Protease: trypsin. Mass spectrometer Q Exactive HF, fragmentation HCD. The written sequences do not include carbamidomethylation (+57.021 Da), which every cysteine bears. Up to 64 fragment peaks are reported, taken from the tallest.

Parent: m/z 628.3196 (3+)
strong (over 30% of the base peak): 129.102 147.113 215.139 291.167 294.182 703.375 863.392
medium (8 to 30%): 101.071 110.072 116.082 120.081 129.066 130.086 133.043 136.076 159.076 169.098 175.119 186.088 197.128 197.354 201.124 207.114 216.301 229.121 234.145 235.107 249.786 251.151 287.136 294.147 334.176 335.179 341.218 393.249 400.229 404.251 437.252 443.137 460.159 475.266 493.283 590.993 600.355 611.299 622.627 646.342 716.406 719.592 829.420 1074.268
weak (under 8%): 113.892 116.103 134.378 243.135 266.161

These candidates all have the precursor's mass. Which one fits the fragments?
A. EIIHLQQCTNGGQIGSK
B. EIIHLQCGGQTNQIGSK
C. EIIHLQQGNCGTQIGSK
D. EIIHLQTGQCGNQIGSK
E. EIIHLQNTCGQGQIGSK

D, i.e. EIIHLQTGQCGNQIGSK.

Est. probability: 0.99
Annotated peaks:
101.071  Imm-Q
110.072  Imm-H
129.102  y_1-H2O
130.086  y_1-NH3
133.043  Imm-C(cam)
147.113  y_1
215.139  a_2
234.145  y_2
243.135  b_2
287.136  internal-QTG
291.167  y_3
404.251  y_4
460.159  internal-QCGN
475.266  b_4-H2O
493.283  b_4
646.342  y_6
703.375  y_7
716.406  b_6-H2O
863.392  y_8